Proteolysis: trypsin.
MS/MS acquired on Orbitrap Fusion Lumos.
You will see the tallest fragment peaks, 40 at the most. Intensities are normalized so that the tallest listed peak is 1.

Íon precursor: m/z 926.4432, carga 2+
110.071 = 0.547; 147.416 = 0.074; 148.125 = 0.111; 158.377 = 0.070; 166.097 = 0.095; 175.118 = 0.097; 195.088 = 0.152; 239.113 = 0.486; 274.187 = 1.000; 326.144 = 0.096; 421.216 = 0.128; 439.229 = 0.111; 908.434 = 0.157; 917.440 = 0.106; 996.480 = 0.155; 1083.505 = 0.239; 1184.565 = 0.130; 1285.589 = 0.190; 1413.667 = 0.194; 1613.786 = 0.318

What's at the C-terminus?
Residue: arginine (R).

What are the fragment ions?
y1+: 175.118
y2+: 274.187
y10+: 996.480
y11+: 1083.505
y12+: 1184.565
y13+: 1285.589
y14+: 1413.667
y16+: 1613.786
b2+: 239.113
b3+: 326.144
b4+: 439.229
b4-H2O+: 421.216
p-H2O++: 917.440
imm H: 110.071

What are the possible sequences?
1. HTSLQTTSAGSGSFTDVR [0.99]

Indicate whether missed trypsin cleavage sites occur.
None present.

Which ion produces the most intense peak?
m/z 274.187 is labelled y2+, which refers to the last 2 residues (VR), charge 1+.

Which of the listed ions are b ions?
b2, b3 and b4.

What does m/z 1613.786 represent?
m/z 1613.786 is identified as y16+, representing the last 16 residues (SLQTTSAGSGSFTDVR), charge 1+.